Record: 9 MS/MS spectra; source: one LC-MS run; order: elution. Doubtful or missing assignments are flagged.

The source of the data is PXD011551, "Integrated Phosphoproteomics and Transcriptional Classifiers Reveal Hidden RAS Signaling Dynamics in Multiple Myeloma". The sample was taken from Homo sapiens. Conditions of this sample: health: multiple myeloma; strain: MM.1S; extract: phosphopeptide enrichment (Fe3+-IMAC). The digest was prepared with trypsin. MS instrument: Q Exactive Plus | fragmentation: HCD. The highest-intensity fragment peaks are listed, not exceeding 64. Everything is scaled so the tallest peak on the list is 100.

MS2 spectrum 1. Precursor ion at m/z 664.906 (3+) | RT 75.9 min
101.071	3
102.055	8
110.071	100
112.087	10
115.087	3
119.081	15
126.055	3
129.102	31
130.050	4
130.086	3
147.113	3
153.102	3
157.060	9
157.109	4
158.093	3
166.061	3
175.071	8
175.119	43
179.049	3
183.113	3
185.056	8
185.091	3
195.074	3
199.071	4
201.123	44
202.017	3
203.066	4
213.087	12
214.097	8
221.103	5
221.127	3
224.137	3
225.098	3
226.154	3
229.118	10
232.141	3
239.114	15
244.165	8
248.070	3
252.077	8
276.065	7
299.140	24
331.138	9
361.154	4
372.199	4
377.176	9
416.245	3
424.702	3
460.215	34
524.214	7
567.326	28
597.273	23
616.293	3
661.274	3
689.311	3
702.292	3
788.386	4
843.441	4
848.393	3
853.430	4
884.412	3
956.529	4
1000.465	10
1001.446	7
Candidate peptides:
1) DLTHSDSES(+79.97)S(+79.97)LHM(+15.99)SDR - 15%
2) DLTHS(+79.97)DSES(+79.97)SLHM(+15.99)SDR - 10%
3) DLTHS(+79.97)DS(+79.97)ESSLHM(+15.99)SDR - 10%
4) DLT(+79.97)HS(+79.97)DSESSLHM(+15.99)SDR - 10%
5) none of these - 55%
Localization is not certain.
Ion assignments under the best match: 175.119 [y1], 377.176 [y3], 524.214 [y4], 661.274 [y5], 331.138 [y5²⁺], 229.118 [b2], 157.109 [y1-H2O], 158.093 [y1-NH3], 460.215 [y4-CH4SO], 597.273 [y5-CH4SO], 299.140 [y5-CH4SO²⁺], 201.123 [a2], 102.055 [imm(E)], 110.071 [imm(H)], 112.087 [imm(R-NH3)]

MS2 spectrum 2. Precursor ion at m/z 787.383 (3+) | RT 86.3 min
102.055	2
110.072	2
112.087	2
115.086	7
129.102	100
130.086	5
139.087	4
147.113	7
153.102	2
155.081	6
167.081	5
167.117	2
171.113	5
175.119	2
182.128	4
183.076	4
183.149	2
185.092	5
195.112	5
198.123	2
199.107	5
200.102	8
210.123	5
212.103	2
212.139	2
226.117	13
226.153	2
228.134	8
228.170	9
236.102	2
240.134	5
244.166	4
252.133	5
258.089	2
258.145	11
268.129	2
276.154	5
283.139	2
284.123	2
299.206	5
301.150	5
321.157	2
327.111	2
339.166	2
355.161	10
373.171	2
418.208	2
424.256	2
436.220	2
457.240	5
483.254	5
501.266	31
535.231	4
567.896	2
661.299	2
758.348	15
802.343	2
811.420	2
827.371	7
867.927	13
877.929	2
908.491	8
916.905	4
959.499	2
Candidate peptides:
1) VKAQTPPGPSLSGSKS(+79.97)PC(+57.02)PQEK - 80%
2) VKAQTPPGPSLSGS(+79.97)KSPC(+57.02)PQEK - 5%
3) none of these - 15%
Localization is not certain.
Ion assignments under the best match: 147.113 [y1], 276.154 [y2], 501.266 [y4], 661.299 [y5], 758.348 [y6], 916.905 [y17²⁺], 228.170 [b2], 299.206 [b3], 129.102 [y1-H2O], 130.086 [y1-NH3], 258.145 [y2-H2O], 483.254 [y4-H2O], 827.371 [y7-H3PO4], 867.927 [y17-H3PO4²⁺], 252.133 [internal PPG], 283.139 [internal AQT-H2O], 301.150 [internal AQT], 339.166 [internal PGPS], 355.161 [internal PQE], 436.220 [internal PPGPS], 102.055 [imm(E)]

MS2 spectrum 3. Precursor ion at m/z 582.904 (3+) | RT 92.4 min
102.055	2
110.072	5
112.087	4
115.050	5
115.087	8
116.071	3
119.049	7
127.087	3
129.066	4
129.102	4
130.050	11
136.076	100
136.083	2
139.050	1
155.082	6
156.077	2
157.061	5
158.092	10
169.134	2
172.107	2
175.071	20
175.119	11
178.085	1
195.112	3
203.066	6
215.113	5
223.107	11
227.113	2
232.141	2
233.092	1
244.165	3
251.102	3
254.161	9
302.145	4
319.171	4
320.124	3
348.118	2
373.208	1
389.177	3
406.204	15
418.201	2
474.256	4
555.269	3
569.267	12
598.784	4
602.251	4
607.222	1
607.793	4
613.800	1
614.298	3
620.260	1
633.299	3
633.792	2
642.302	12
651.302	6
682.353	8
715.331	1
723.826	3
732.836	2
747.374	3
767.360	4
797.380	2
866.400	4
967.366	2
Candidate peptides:
1) DSYSSSRS(+79.97)DLYSSGR - 65%
2) DSYSSS(+79.97)RSDLYSSGR - 25%
3) DSYS(+79.97)SSRSDLYSSGR - 5%
Localization is not certain.
Ion assignments under the best match: 175.119 [y1], 232.141 [y2], 319.171 [y3], 406.204 [y4], 569.267 [y5], 682.353 [y6], 797.380 [y7], 203.066 [b2], 158.092 [y1-NH3], 215.113 [y2-NH3], 302.145 [y3-NH3], 389.177 [y4-NH3], 866.400 [y8-H3PO4], 555.269 [y10-H3PO4²⁺], 598.784 [y11-H3PO4²⁺], 642.302 [y12-H3PO4²⁺], 723.826 [y13-H3PO4²⁺], 348.118 [b3-H2O], 967.366 [b9-H3PO4], 175.071 [a2], 223.107 [internal SY-CO], 233.092 [internal SY-H2O], 251.102 [internal SY], 418.201 [internal SSSR], 112.087 [imm(R-NH3)], 136.076 [imm(Y)]

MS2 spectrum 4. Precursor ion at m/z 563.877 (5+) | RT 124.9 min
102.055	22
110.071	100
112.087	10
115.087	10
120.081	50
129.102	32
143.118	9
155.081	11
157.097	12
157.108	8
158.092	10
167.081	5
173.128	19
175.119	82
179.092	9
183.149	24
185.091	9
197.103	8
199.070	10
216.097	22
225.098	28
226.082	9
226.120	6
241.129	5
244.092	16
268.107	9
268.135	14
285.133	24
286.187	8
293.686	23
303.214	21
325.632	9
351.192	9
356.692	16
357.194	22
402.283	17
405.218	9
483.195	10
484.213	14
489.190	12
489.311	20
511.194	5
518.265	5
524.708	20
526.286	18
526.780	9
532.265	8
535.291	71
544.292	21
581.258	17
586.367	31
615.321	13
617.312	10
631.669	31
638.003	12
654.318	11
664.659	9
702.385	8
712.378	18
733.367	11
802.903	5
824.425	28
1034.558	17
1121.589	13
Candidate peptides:
1) NEFHSPIGLTRPSPDERES(+79.97)PSVKR - 40%
2) NEFHSPIGLTRPS(+79.97)PDERESPSVKR - 25%
3) NEFHS(+79.97)PIGLTRPSPDERESPSVKR - 20%
Localization is not certain.
Ion assignments under the best match: 175.119 [y1], 303.214 [y2], 402.283 [y3], 489.311 [y4], 586.367 [y5], 293.686 [y5²⁺], 244.092 [b2], 157.108 [y1-H2O], 158.092 [y1-NH3], 286.187 [y2-NH3], 535.291 [y9-H3PO4²⁺], 733.367 [y13-H3PO4²⁺], 226.082 [b2-H2O], 511.194 [b4-NH3], 216.097 [a2], 157.097 [internal SP-CO], 167.081 [internal SP-H2O], 185.091 [internal SP], 197.103 [internal HS-CO], 225.098 [internal HS], 285.133 [internal FH], 102.055 [imm(E)], 110.071 [imm(H)], 112.087 [imm(R-NH3)], 120.081 [imm(F)]

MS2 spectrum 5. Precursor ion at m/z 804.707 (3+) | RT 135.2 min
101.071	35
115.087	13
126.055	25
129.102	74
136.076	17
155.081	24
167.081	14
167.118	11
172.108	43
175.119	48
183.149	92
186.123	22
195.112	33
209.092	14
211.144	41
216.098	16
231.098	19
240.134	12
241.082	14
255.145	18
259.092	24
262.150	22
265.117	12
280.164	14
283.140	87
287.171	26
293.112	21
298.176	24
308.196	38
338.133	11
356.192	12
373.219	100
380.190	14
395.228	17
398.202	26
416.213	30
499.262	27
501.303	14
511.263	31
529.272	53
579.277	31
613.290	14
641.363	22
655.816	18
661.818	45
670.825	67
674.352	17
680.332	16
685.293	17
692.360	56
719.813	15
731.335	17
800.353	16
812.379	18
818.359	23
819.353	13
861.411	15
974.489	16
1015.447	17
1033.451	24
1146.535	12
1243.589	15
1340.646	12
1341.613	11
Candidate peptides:
1) TGKEYIPGQPPLSQSSDSS(+79.97)PTR - 75%
2) TGKEYIPGQPPLSQSSDS(+79.97)SPTR - 20%
Localization is not certain.
Ion assignments under the best match: 175.119 [y1], 373.219 [y3], 719.813 [y13²⁺], 287.171 [b3], 416.213 [b4], 579.277 [b5], 692.360 [b6], 974.489 [b9], 356.192 [y3-NH3], 529.272 [y5-H3PO4], 731.335 [y7-H3PO4], 818.359 [y8-H3PO4], 1033.451 [y10-H3PO4], 1146.535 [y11-H3PO4], 1243.589 [y12-H3PO4], 1340.646 [y13-H3PO4], 670.825 [y13-H3PO4²⁺], 398.202 [b4-H2O], 674.352 [b6-H2O], 280.164 [internal PLS-H2O], 283.140 [internal PGQ], 298.176 [internal PLS], 308.196 [internal PPL], 380.190 [internal PGQP], 395.228 [internal PPLS], 101.071 [imm(Q)], 136.076 [imm(Y)]

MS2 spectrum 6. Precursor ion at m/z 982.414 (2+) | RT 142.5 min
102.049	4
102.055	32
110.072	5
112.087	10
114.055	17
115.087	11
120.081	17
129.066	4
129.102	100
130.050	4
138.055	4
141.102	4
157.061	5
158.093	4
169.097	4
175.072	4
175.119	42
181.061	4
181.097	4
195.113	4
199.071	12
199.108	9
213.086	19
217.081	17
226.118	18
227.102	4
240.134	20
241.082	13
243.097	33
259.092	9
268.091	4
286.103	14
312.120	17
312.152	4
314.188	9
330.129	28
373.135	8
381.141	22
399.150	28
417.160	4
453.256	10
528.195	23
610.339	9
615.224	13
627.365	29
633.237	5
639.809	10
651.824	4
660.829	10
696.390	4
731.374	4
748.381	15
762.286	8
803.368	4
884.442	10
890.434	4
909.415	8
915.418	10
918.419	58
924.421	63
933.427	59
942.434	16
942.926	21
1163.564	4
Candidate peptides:
1) (+42.01)-AESSESFTMASS(+79.97)PAQRR - 95%
Ion assignments: 175.119 [y1], 627.365 [y5], 114.055 [b1], 243.097 [b2], 330.129 [b3], 417.160 [b4], 633.237 [b6], 158.093 [y1-NH3], 610.339 [y5-NH3], 696.390 [y6-H3PO4], 660.829 [y12-H3PO4²⁺], 312.120 [b3-H2O], 399.150 [b4-H2O], 528.195 [b5-H2O], 615.224 [b6-H2O], 762.286 [b7-H2O], 933.427 [prec-H3PO4²⁺], 453.256 [internal PAQR], 102.055 [imm(E)], 112.087 [imm(R-NH3)], 120.081 [imm(F)]

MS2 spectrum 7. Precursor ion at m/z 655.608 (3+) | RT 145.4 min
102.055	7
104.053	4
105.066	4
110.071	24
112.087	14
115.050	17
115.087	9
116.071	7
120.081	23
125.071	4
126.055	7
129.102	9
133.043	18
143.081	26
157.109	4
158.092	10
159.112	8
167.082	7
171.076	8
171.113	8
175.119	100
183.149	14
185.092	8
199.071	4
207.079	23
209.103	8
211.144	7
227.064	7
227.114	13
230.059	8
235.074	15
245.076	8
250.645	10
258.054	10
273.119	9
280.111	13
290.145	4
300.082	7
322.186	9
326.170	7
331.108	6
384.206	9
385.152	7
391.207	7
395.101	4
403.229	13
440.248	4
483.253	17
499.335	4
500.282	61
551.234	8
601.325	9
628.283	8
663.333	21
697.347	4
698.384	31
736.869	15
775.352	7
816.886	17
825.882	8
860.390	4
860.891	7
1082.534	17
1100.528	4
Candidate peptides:
1) M(+15.99)SC(+57.02)FSRPSMS(+79.97)PTPLDR - 95%
Ion assignments: 175.119 [y1], 290.145 [y2], 403.229 [y3], 500.282 [y4], 250.645 [y4²⁺], 601.325 [y5], 698.384 [y6], 235.074 [b2], 395.101 [b3], 157.109 [y1-H2O], 158.092 [y1-NH3], 273.119 [y2-NH3], 483.253 [y4-NH3], 384.206 [y7-H3PO4²⁺], 1082.534 [y10-H3PO4], 663.333 [y12-H3PO4²⁺], 736.869 [y13-H3PO4²⁺], 816.886 [y14-H3PO4²⁺], 171.076 [b2-CH4SO], 331.108 [b3-CH4SO], 207.079 [a2], 167.082 [internal PS-H2O], 183.149 [internal PL-CO], 185.092 [internal PS], 211.144 [internal PL], 326.170 [internal PLD], 391.207 [internal FSR], 104.053 [imm(M)], 112.087 [imm(R-NH3)], 120.081 [imm(F)], 133.043 [imm(C(cam))]

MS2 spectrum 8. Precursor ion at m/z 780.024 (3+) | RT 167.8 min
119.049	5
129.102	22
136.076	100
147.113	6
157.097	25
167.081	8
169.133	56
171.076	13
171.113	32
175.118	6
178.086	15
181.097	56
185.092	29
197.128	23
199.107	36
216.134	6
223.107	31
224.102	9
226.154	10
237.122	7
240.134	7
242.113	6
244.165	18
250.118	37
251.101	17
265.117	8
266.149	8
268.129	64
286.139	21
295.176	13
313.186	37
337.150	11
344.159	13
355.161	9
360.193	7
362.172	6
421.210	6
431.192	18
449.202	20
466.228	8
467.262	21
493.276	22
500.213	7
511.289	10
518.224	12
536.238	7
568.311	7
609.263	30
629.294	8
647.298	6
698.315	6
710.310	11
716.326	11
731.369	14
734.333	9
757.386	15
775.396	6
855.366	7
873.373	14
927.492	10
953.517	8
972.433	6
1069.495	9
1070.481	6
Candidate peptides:
1) YSPTSPTYSPTSPVYTPTS(+79.97)PK - 98%
Ion assignments: 147.113 [y1], 244.165 [y2], 609.263 [y5], 710.310 [y6], 873.373 [y7], 972.433 [y8], 1069.495 [y9], 629.294 [y11²⁺], 251.101 [b2], 449.202 [b4], 536.238 [b5], 734.333 [b7], 129.102 [y1-H2O], 226.154 [y2-H2O], 313.186 [y3-H3PO4], 157.097 [y3-H3PO4²⁺], 511.289 [y5-H3PO4], 775.396 [y7-H3PO4], 855.366 [y7-H2O], 431.192 [b4-H2O], 518.224 [b5-H2O], 716.326 [b7-H2O], 223.107 [a2], 421.210 [a4], 268.129 [internal SPT-H2O], 286.139 [internal SPT], 344.159 [internal PTY-H2O], 360.193 [internal PVY], 362.172 [internal PTY], 647.298 [internal PTSPTY], 136.076 [imm(Y)]

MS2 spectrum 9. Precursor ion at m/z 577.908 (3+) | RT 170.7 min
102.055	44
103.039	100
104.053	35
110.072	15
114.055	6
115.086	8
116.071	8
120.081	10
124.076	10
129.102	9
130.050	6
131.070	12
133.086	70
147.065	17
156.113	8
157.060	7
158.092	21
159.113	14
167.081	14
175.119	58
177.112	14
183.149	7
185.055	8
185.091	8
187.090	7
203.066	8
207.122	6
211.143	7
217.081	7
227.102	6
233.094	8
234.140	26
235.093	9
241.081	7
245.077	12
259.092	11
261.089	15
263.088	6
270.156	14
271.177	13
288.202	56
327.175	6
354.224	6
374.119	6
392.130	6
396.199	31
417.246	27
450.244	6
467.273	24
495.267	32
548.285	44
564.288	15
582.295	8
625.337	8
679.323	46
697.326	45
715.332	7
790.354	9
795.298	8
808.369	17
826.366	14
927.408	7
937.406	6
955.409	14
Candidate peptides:
1) (+42.01)-ARGS(+79.97)VSDEEMMELR - 95%
Ion assignments: 175.119 [y1], 288.202 [y2], 417.246 [y3], 548.285 [y4], 679.323 [y5], 808.369 [y6], 937.406 [y7], 114.055 [b1], 270.156 [b2], 327.175 [b3], 795.298 [b7], 158.092 [y1-NH3], 271.177 [y2-NH3], 790.354 [y6-H2O], 396.199 [b4-H3PO4], 495.267 [b5-H3PO4], 582.295 [b6-H3PO4], 697.326 [b7-H3PO4], 826.366 [b8-H3PO4], 955.409 [b9-H3PO4], 185.055 [internal SD-H2O], 203.066 [internal SD], 217.081 [internal DE-CO], 233.094 [internal EM-CO], 235.093 [internal MM-CO], 241.081 [internal EE-H2O], 245.077 [internal DE], 259.092 [internal EE], 261.089 [internal EM], 263.088 [internal MM], 374.119 [internal DEE], 392.130 [internal EMM], 102.055 [imm(E)], 104.053 [imm(M)]